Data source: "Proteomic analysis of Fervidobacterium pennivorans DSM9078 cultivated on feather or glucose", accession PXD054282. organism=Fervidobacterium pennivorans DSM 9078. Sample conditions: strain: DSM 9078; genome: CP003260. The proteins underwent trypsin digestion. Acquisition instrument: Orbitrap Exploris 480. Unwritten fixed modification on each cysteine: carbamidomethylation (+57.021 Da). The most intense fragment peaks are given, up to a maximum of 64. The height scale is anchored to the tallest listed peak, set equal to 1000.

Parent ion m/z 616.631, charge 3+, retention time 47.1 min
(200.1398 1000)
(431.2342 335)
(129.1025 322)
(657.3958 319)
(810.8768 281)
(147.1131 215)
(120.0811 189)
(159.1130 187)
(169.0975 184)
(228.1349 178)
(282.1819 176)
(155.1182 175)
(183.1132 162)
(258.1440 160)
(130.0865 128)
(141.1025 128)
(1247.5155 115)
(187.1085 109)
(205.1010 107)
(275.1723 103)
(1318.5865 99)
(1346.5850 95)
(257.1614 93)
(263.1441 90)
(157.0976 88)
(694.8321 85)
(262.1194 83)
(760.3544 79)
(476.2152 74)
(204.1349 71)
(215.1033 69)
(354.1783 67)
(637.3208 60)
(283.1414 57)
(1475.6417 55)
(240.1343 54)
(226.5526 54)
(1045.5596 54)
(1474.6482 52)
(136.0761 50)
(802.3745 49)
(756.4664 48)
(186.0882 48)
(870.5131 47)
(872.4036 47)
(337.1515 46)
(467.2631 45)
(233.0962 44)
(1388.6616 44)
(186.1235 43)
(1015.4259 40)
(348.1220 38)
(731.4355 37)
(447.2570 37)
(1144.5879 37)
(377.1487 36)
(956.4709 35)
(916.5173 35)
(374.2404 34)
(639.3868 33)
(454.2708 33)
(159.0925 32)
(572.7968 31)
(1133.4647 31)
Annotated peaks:
y1 +K 147.1131
y2 +Q 275.1723
y3 +V 374.2404
y9 1144.5879
y9(2+) 572.7968
y10(2+) +E 637.3208
y11 +D 1388.6616
y11(2+) 694.8321
y12(2+) +M 760.3544
y13(2+) +T 810.8768
b2 +NI 228.1349
b12 1474.6482
y1-18 129.1025
y1-17 130.0865
y2-18 257.1614
y2-17 258.1440
a2 200.1398
int. TMD 348.1220
immonium W 159.0925
b12 13C 1475.6417
Match: NITMDEWNREANVQK (prob. 99%)
Modifications: none
Chemical formula: C77H122N24O27S
Matched intensity: 44%
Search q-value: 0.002
Probable co-eluting peptide: VDFNVPLKDGK, 2+, precursor 616.34. Ions: y2 204.1349, b2 215.1033, y4 447.2570, b4 476.2152, y6 657.3958, y7 756.4664